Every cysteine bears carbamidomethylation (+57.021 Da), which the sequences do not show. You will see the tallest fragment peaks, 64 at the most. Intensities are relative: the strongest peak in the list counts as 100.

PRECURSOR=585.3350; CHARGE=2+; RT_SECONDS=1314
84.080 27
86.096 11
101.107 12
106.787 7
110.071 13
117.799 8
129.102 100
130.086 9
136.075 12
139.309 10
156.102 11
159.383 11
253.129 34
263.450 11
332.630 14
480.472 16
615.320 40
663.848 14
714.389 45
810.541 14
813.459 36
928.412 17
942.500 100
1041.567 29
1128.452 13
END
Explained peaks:
ion	m/z
y9	942.500
y7	714.389
y6	615.320
y8	813.459
y10	1041.567
imm. K-NH3	84.080
a1	101.107
Top candidate: KVEVVTNPGAR
Certainty: 99%
Modified residues: none
Chemical formula: C50H88N16O16
Monoisotopic mass: 1168.6564 Da
Error: -0.8 ppm
Matched intensity: 47%
Bonds covered: 5 of 10
Order not fixed by the main ion series: T6-R11

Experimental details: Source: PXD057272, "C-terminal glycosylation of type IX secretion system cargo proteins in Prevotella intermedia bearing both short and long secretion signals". Origin (species): Prevotella intermedia ATCC 25611 = DSM 20706. For digestion, trypsin was used. Spectrometer: Orbitrap Fusion Lumos.